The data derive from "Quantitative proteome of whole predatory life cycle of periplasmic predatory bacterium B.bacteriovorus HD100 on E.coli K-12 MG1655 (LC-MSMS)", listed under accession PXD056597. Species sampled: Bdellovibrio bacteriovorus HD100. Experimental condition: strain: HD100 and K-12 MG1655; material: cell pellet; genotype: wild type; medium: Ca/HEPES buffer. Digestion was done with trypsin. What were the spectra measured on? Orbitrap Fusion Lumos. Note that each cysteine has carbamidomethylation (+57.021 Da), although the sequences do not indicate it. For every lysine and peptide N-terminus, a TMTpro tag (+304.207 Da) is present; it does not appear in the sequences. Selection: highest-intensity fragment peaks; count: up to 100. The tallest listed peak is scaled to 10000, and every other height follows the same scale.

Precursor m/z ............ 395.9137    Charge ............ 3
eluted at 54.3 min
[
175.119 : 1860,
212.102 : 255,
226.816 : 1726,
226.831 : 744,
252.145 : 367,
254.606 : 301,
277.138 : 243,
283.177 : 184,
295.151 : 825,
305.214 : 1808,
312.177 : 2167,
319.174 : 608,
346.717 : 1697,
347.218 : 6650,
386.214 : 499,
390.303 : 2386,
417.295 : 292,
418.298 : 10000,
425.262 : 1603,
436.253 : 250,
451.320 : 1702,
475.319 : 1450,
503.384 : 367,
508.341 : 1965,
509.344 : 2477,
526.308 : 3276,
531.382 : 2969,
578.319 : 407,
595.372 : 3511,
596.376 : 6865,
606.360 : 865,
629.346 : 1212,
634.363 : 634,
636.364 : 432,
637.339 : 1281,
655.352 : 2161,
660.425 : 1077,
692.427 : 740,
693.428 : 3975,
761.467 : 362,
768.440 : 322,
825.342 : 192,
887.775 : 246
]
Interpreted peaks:
175.119 y1
312.177 y2
425.262 y3
526.308 y4
655.352 y5
768.440 y6
418.298 b1
531.382 b2
660.425 b3
761.467 b4
295.151 y2-NH3
637.339 y5-H2O
319.174 y5-H2O++
390.303 a1
503.384 a2
305.214 intact tag
Peptide call: LIETLHR 0.99
Chemical formula: C47[13C]7H93N13[15N]2O14 | Calculated monoisotopic mass: 1184.7202 Da | Mass error: -0.8 ppm | Matched intensity: 45% | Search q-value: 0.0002 | Protein: Sensory/regulatory protein RpfC (Bd3528, Q6MHL3) | Residues: 711-717 | Species: Bdellovibrio bacteriovorus | Precursor neutral mass: 1184.719 Da